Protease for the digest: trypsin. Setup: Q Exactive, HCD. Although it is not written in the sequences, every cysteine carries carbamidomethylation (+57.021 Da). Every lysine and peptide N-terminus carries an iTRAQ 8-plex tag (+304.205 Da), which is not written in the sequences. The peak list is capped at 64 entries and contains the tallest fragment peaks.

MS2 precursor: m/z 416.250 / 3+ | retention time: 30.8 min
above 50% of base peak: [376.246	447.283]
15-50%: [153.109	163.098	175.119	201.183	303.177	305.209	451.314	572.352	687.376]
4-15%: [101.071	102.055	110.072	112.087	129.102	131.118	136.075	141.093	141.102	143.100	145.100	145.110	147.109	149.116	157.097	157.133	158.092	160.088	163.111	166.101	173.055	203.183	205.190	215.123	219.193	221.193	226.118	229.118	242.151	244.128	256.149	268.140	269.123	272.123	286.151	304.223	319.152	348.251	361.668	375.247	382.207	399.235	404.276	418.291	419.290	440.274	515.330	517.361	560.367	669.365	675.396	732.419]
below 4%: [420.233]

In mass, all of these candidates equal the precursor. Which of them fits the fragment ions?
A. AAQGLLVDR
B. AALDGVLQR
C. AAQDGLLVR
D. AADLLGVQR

Option: B; peptide: AALDGVLQR.

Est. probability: 99%
Fragment assignments: {"Imm-Q": 101.071, "Imm-R-NH3": 112.087, "int GV-CO": 129.102, "int GV": 157.097, "y1-NH3": 158.092, "int DG": 173.055, "y1": 175.119, "int LD": 229.118, "int LQ": 242.151, "int DGV": 272.123, "y2-NH3": 286.151, "y2": 303.177, "a1": 348.251, "b1": 376.246, "y3-NH3": 399.235, "a2": 419.290, "b2": 447.283, "y4": 515.330, "b3": 560.367, "y5": 572.352, "y6-H2O": 669.365, "b4": 675.396, "y6": 687.376, "b5": 732.419}